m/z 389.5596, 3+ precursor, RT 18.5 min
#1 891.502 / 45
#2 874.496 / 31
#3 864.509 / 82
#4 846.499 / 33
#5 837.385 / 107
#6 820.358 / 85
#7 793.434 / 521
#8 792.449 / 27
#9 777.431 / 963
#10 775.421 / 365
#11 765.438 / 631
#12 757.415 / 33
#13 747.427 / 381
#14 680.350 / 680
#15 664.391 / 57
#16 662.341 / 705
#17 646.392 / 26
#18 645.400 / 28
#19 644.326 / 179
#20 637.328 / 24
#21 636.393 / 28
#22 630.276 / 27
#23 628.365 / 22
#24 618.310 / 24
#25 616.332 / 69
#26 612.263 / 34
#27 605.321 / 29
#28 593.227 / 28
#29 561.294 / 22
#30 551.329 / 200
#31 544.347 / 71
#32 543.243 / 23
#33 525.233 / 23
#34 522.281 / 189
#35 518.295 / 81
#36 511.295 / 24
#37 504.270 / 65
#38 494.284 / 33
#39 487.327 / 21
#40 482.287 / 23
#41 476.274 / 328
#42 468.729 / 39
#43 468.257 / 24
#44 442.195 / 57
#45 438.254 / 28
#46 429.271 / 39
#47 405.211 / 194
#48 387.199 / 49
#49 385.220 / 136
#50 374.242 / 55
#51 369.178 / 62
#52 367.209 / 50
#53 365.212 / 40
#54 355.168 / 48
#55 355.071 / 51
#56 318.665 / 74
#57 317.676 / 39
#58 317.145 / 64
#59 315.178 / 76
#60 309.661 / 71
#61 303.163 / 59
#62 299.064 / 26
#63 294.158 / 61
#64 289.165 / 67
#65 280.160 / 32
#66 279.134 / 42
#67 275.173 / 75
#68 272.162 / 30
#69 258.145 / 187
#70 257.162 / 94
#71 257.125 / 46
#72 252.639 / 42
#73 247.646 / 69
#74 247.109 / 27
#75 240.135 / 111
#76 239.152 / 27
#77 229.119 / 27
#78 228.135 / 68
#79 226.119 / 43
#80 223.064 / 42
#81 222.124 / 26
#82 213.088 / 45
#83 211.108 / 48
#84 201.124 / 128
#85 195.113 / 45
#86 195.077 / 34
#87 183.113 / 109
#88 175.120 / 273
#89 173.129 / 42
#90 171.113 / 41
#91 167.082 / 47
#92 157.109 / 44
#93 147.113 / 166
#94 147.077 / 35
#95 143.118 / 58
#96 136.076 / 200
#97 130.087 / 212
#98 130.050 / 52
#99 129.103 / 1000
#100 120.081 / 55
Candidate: EVRHTGLVQK
Match probability: 99%
Modifications: none | Elemental formula: C50H87N17O15 | Share of listed intensity explained: 50% | Cleavages seen: 8 of 9 | From protein: Sentrin-specific protease 7 (SENP7, Q9BQF6) | Taxon: Homo sapiens | Observed mass: 1165.657 Da | Residues the ladder does not order: E1-V2
Ion assignments: y1 = 147.113 | y2 = 275.173 | y3 = 374.242 | y4 = 487.327 | y5 = 544.347 | y6 = 645.400 | b2 = 229.119 | b3 = 385.220 | b4 = 522.281 | b6 = 680.350 | b7 = 793.434 | y1-H2O = 129.103 | y1-NH3 = 130.087 | y2-H2O = 257.162 | y2-NH3 = 258.145 | y6-NH3 = 628.365 | b2-H2O = 211.108 | b3-H2O = 367.209 | b4-H2O = 504.270 | b4-H2O(2+) = 252.639 | b5-H2O = 605.321 | b5-H2O(2+) = 303.163 | b6-H2O = 662.341 | b7-H2O = 775.421 | b8-H2O = 874.496 | a2 = 201.124 | a4 = 494.284 | a7 = 765.438 | int TGL = 272.162

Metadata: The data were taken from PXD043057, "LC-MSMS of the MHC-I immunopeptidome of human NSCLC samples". The specimen is from Homo sapiens. Experimental condition: material: lung tumor tissue; clinical group: non-small cell lung carcinoma; extract: MHC class I immunoprecipitation (W6/32), eluted peptides. Digestion protocol: none (no protease). Mass spectrometer: orbitrap.